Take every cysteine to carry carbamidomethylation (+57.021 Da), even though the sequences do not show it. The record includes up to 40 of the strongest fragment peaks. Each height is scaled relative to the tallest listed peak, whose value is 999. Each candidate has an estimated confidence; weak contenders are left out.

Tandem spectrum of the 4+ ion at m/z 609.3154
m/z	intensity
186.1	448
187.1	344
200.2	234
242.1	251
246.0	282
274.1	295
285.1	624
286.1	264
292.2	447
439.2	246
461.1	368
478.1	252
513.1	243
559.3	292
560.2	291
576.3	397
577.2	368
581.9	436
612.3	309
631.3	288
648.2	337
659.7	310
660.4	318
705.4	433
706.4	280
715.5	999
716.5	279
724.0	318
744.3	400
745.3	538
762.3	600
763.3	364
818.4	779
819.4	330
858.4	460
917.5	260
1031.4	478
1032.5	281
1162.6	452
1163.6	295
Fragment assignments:
y3: 439.2
y4: 576.3
y5: 705.4
y6: 818.4
y7: 917.5
y8: 1031.4
y9: 1162.6
y9^2: 581.9
y11^2: 659.7
y12^2: 724.0
b4: 478.1
b6: 648.2
b7: 762.3
b4-17: 461.1
b7-18: 744.3
b7-17: 745.3
b8-17: 858.4
b2-18 or y2-18: 274.1
y2 or b2: 292.2
y10^2 or b6-17: 631.3
b7 isotope: 763.3
y6 isotope: 819.4
y8 isotope: 1032.5
y9 isotope: 1163.6
Proposed peptides:
#1 QYGEVANLLQGVMNVLEHFHK(+8.01): 0.99
Precursor mass error: -1.2 ppm; Share of listed intensity explained: 62%; Bonds covered: 12 of 20; Protein: Vacuolar protein sorting-associated protein 53 homolog (VPS53, Q5VIR6); Precursor neutral mass: 2433.232 Da

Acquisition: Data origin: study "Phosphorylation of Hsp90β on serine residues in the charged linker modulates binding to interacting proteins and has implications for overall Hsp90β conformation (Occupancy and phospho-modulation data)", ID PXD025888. The sample was prepared from Homo sapiens. Data were collected on Orbitrap Fusion. Expect fragment mass errors of up to 0.5 m/z.